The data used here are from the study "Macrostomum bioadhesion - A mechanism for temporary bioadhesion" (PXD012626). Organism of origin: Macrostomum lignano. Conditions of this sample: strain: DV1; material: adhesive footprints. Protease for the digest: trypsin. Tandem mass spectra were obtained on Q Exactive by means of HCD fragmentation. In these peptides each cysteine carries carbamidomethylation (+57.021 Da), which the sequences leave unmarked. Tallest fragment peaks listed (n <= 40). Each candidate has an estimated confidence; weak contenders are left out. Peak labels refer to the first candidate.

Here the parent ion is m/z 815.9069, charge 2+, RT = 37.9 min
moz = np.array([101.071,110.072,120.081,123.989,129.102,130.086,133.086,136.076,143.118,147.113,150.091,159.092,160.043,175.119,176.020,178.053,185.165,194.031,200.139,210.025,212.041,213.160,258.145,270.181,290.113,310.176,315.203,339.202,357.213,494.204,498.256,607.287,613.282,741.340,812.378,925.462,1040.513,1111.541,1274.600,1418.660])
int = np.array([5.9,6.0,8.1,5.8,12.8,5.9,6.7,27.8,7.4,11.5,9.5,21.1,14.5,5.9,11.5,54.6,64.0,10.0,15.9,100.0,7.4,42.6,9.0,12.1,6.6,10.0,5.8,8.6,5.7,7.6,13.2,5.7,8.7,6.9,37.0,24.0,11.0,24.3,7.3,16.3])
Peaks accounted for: 147.113 is y1, 310.176 is y2, 498.256 is y4, 613.282 is y5, 741.340 is y6, 812.378 is y7, 925.462 is y8, 1111.541 is y9, 1274.600 is y10, 1418.660 is y12, 213.160 is b2, 270.181 is b3, 357.213 is b4, 129.102 is y1-H2O, 130.086 is y1-NH3, 339.202 is b4-H2O, 185.165 is a2, 258.145 is int(LGS), 494.204 is int(GSYW), 101.071 is imm(Q), 136.076 is imm(Y), 159.092 is imm(W)
Call: VLGSYWIAQDSTYK, probability 99%
Elemental formula: C76H111N17O23 | Precursor error: -2.8 ppm | Cleavages seen: 11 of 13 | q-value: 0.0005 | Observed mass: 1629.799 Da | Order not shown by the fragments: V1-L2, S11-T12